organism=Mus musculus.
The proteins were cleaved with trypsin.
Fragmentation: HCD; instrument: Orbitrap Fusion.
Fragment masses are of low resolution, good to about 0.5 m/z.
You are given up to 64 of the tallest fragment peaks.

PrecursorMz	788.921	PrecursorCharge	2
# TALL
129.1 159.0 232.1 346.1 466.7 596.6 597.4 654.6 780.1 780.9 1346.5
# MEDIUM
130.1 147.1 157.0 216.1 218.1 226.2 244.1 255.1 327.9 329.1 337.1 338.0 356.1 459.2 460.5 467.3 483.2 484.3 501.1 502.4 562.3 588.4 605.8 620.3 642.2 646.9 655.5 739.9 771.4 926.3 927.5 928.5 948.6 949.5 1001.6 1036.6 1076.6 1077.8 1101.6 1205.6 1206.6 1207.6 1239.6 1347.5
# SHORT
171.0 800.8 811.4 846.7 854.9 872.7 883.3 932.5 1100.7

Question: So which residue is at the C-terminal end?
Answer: Lysine [K].

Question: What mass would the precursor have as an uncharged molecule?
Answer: The m/z less the proton mass (1.00728), all multiplied by 2, is 1575.827 Da.

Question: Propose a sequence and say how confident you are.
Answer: ENKEQYQVVIQAK
Probability: 99%
Next best: none in contention

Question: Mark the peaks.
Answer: 147.1: y1, 218.1: y2, 346.1: y3, 459.2: y4, 948.6: y8, 1076.6: y9, 1205.6: y10, 244.1: b2, 501.1: b4, 129.1: y1-H2O, 483.2: b4-H2O, 1101.6: b9-NH3, 216.1: a2, 780.1: prec-H2O²⁺, 780.9: prec-NH3²⁺, 949.5: y8+i, 1077.8: y9+i, 1206.6: y10+i

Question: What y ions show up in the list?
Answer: y1, y2, y3, y4, y8, y9 and y10.

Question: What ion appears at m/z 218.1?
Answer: That's y2 at m/z 218.1, in other words the last 2 residues (AK), charge 1+.

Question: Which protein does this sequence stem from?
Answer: Cadherin-10 (Cdh10, P70408), residues 228 to 240; the same sequence is also encoded elsewhere (other genes: 1).